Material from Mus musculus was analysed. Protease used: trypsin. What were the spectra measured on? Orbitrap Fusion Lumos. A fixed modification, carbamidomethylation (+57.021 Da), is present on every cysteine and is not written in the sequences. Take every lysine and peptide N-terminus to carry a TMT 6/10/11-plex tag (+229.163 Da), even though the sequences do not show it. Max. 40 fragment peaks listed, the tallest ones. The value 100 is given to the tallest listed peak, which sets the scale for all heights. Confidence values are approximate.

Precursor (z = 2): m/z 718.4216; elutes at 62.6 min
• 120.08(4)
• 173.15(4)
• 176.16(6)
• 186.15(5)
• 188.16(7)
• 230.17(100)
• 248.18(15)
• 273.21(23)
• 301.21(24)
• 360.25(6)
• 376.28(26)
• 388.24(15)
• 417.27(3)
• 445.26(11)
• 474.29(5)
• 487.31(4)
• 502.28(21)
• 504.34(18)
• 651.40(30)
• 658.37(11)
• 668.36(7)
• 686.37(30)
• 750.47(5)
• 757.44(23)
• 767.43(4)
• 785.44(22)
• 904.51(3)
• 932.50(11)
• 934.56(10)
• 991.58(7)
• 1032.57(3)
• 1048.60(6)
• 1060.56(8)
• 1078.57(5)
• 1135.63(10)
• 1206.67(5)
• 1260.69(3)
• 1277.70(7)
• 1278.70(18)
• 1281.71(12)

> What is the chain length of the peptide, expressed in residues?
Number of residues: 10.

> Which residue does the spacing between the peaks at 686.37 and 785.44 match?
The gap amounts to 99.07; the matching residue is valine (V) at residue mass 99.07.

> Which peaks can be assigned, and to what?
230.17 whole tag
686.37 b6+
651.40 y3+
376.28 y1+
301.21 b1+
757.44 a7+
273.21 a1+
785.44 b7+
502.28 b4+
504.34 y2+
388.24 b2+
658.37 a6+
445.26 b3+
932.50 b8+
934.56 y6+
1135.63 y9+
1060.56 b9+
668.36 b6-H2O+
991.58 y7+
1048.60 y8+
360.25 a2+
750.47 y4+
474.29 a4+
487.31 y2-NH3+
767.43 b7-H2O+
120.08 imm F
417.27 a3+
1032.57 a9+
904.51 a8+

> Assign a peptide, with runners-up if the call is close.
ASGGPSVFQK, probability 99%

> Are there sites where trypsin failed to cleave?
Missed cleavages: none.

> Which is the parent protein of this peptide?
Serine/threonine-protein kinase BRSK1 (Brsk1, Q5RJI5), residues 650 to 659.

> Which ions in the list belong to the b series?
b1, b2, b3, b4, b6, b7, b8 and b9.

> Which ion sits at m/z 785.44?
The ion observed at m/z 785.44 is b7+. It represents the first 7 residues (ASGGPSV), charge 1+.